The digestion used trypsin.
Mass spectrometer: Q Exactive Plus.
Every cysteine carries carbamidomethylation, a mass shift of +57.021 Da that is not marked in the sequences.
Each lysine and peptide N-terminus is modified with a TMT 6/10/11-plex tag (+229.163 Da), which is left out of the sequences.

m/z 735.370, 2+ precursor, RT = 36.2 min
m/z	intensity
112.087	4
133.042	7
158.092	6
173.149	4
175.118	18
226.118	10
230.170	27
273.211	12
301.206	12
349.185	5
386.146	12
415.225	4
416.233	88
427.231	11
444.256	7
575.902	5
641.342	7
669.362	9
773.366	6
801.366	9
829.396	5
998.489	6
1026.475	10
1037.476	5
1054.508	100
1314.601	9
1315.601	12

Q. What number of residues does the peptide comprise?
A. It has 11 residues.

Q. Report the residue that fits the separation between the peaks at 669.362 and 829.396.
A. For a gap of 160.034, the match is cysteine (C) with carbamidomethylation, with residue mass 160.031.

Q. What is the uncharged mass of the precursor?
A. M = (m/z − 1.00728) × 2 = 1468.725 Da.

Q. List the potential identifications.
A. ADPQCPQPATR
Confidence: 99%

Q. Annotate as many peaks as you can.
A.
1054.508 y9
416.233 b2
230.170 cleaved tag
175.118 y1
273.211 a1
386.146 internal-PQC
301.206 b1
427.231 y4-NH3
1026.475 b7
226.118 internal-PQ
669.362 y6
801.366 b5
444.256 y4
641.342 b4
133.042 immonium C(cam)
998.489 a7
158.092 y1-NH3
1037.476 y9-NH3
829.396 y7
112.087 immonium R-NH3